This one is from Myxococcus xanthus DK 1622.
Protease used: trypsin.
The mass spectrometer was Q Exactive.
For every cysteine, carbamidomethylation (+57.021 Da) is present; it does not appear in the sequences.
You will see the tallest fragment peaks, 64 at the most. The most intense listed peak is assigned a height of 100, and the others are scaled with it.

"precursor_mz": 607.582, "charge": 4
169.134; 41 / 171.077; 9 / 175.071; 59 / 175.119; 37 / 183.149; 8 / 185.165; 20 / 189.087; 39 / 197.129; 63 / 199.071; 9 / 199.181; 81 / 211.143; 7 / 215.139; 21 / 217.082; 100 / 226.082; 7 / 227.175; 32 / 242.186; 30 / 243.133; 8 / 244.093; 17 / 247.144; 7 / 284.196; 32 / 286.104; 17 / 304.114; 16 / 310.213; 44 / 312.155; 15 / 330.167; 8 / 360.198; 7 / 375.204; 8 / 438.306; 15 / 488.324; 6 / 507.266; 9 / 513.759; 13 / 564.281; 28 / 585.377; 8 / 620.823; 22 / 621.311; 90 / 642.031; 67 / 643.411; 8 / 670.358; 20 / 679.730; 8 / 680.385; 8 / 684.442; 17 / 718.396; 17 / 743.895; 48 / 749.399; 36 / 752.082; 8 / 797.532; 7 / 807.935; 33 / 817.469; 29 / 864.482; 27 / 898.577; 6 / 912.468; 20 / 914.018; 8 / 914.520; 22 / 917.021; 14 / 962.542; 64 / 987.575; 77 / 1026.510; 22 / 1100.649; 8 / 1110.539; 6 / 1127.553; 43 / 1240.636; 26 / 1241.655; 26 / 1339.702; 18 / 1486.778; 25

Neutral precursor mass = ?
2426.299 Da [(m/z − 1.00728) × 4].

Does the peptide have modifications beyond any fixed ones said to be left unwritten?
No modification to report.

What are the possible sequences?
SSSELPVLKFVLTNYKNFNAR
How sure: very strong
Lower-ranked matches: none

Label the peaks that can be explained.
- int. PV-CO, 169.134
- b2+, 175.071
- y1+, 175.119
- int. LP-CO, 183.149
- int. SE-CO, 189.087
- int. PV, 197.129
- int. SE-H2O, 199.071
- int. LP, 211.143
- int. LT, 215.139
- int. SE, 217.082
- int. LK, 242.186
- int. EL, 243.133
- b3-H2O+, 244.093
- int. FV, 247.144
- int. SSE-H2O, 286.104
- int. SSE, 304.114
- int. LPV, 310.213
- int. SEL-H2O, 312.155
- int. SEL, 330.167
- y3+, 360.198
- y6++, 375.204
- int. PVLK, 438.306
- int. VLKF, 488.324
- y4+, 507.266
- y8++, 513.759
- y9++, 564.281
- int. PVLKF, 585.377
- y10++, 620.823
- y5+, 621.311
- y16+++, 642.031
- y11++, 670.358
- y17+++, 679.730
- int. PVLKFV, 684.442
- y12++, 743.895
- y6+, 749.399
- y13++, 807.935
- y14++, 864.482
- y7+, 912.468
- y15++, 914.018
- y16++, 962.542
- y8+, 1026.510
- y9-NH3+, 1110.539
- y9+, 1127.553
- y10+, 1240.636
- y11+, 1339.702
- y12+, 1486.778
Apparently also in the isolation window: ILGLVESLLEK, charge 2, m/z 607.38; its peaks: b2+ 227.175, b3+ 284.196, y6+ 718.396, y7+ 817.469, y9+ 987.575, y10+ 1100.649